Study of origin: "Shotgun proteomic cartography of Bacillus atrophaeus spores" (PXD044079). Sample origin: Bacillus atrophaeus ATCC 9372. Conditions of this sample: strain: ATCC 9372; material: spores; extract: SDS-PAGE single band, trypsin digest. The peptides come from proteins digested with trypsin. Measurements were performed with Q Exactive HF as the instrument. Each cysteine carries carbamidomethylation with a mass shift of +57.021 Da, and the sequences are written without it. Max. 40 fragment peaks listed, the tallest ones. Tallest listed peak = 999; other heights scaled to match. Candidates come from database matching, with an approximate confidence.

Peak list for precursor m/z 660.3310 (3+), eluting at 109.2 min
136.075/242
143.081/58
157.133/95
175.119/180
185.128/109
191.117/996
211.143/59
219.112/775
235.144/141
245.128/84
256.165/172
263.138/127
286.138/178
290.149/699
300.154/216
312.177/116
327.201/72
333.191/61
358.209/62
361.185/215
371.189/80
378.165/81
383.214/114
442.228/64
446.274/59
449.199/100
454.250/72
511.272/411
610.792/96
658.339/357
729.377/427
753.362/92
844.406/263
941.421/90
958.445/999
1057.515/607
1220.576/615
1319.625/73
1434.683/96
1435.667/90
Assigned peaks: 136.08 -> Imm-Y; 143.08 -> internal AA; 157.13 -> internal AL-CO; 175.12 -> y1; 185.13 -> internal AL; 191.12 -> a2; 219.11 -> b2; 235.14 -> internal VY-CO; 256.17 -> internal AAL; 263.14 -> internal VY; 286.14 -> internal ADV; 290.15 -> b3; 300.15 -> internal LAD; 312.18 -> y2; 327.20 -> internal AALA; 333.19 -> a4; 361.19 -> b4; 371.19 -> internal ALAD; 378.17 -> internal DVY; 383.21 -> y3; 449.20 -> internal ADVY; 454.25 -> y4; 511.27 -> y5; 610.79 -> y11++; 658.34 -> y6; 729.38 -> y7; 753.36 -> y14++; 844.41 -> y8; 941.42 -> y9-NH3; 958.45 -> y9; 1057.52 -> y10; 1220.58 -> y11; 1434.68 -> y13
Candidates:
  AFAALADVYVNDAFGAAHR (99%)
PTMs: none
Cleavages seen: 16 of 18
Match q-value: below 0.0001